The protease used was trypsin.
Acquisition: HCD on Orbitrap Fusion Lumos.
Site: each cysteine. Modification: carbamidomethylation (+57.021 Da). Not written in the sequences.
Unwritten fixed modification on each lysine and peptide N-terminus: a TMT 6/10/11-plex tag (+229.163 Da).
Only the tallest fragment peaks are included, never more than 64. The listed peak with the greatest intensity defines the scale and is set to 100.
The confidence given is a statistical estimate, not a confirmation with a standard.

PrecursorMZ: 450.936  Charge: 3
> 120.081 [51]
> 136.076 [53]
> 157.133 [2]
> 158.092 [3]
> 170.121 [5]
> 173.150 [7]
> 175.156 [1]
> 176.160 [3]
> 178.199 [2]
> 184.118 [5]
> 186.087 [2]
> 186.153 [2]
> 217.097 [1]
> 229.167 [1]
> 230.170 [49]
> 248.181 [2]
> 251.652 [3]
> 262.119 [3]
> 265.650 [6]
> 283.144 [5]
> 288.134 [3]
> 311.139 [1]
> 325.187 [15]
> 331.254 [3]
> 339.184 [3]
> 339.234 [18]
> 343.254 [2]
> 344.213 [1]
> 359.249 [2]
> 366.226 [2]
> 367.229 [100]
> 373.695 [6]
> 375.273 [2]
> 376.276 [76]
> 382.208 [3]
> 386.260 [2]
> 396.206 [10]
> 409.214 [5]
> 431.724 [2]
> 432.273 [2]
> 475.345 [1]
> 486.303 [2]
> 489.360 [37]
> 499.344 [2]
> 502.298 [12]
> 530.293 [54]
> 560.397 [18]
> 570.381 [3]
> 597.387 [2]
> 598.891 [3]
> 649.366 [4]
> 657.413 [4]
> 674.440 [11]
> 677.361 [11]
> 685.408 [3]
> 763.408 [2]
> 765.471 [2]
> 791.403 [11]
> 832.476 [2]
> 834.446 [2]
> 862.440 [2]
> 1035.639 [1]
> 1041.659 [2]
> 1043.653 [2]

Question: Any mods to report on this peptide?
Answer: Nope.

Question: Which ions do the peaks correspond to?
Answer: 376.276 y1+ +K, 489.360 y2+ +L, 560.397 y3+ +A, 674.440 y4+ +N, 367.229 b1+ +H, 184.118 b1++, 530.293 b2+ +Y, 265.650 b2++, 677.361 b3+ +F, 339.184 b3++, 791.403 b4+ +N, 396.206 b4++, 862.440 b5+ +A, 431.724 b5++, 359.249 y1-NH3+, 657.413 y4-NH3+, 339.234 a1+, 502.298 a2+, 649.366 a3+, 763.408 a4+, 834.446 a5+, 158.092 int NA-CO, 186.087 int NA, 262.119 int FN, 283.144 int YF-CO, 311.139 int YF, 120.081 F immonium, 136.076 Y immonium, 230.170 cleaved tag

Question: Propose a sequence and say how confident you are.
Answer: HYFNALK
Conf.: confident

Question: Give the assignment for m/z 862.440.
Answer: The peak at m/z 862.440 is the ion b5+, which here means the first 5 residues (HYFNA), charge 1+.

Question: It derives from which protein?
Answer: Sulfotransferase 2A8 (Sult2a8, Q8BGL3), residues 132 to 138.

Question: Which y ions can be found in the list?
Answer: y1, y2, y3 and y4.